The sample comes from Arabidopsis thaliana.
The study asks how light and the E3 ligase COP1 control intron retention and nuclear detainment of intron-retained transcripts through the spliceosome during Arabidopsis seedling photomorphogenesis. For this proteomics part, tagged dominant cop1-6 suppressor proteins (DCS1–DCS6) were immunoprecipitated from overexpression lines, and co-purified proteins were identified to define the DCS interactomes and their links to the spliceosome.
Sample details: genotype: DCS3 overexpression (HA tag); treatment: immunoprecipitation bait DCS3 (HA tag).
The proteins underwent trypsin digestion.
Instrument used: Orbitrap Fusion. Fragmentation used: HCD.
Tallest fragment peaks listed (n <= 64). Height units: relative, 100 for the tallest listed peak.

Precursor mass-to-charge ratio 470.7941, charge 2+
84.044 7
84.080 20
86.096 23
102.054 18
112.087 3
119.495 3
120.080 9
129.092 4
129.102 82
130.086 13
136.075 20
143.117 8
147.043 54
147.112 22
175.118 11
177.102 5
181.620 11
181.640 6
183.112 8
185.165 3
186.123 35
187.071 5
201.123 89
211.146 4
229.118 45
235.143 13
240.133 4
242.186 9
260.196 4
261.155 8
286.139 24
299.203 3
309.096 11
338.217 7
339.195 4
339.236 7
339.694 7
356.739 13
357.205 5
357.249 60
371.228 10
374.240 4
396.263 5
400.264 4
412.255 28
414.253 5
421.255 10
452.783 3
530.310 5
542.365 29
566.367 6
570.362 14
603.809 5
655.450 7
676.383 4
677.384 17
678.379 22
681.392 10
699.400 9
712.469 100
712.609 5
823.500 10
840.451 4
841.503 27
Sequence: VEGLGKPLK (0.98)
Molecular formula: C43H77N11O12
Precursor error: -1.8 ppm
Cleavages seen: 6 of 8
Order not fixed by the main ion series: V1-E2, G5-K6
Explained peaks:
84.044 7 imm. E-H2O
84.080 20 imm. K-NH3
86.096 23 imm. L/I
102.054 18 imm. E
112.087 3 n/a
119.495 3 n/a
120.080 9 n/a
129.092 4 n/a
129.102 82 y1-H2O
130.086 13 y1-NH3
136.075 20 n/a
143.117 8 n/a
147.043 54 n/a
147.112 22 y1
175.118 11 n/a
177.102 5 n/a
181.620 11 n/a
181.640 6 n/a
183.112 8 n/a
185.165 3 n/a
186.123 35 int. GK
187.071 5 int. EG
201.123 89 a2
211.146 4 int. PL
229.118 45 b2
235.143 13 n/a
240.133 4 n/a
242.186 9 y2-H2O
260.196 4 y2
261.155 8 n/a
286.139 24 b3
299.203 3 n/a
309.096 11 n/a
338.217 7 n/a
339.195 4 n/a
339.236 7 y3-H2O
339.694 7 n/a
356.739 13 y7++
357.205 5 n/a
357.249 60 y3
371.228 10 n/a
374.240 4 n/a
396.263 5 int. LGKP
400.264 4 n/a
412.255 28 y8-H2O++
414.253 5 n/a
421.255 10 n/a
452.783 3 n/a
530.310 5 n/a
542.365 29 y5
566.367 6 n/a
570.362 14 n/a
603.809 5 n/a
655.450 7 y6
676.383 4 n/a
677.384 17 n/a
678.379 22 n/a
681.392 10 b7
699.400 9 n/a
712.469 100 y7
712.609 5 n/a
823.500 10 y8-H2O
840.451 4 n/a
841.503 27 n/a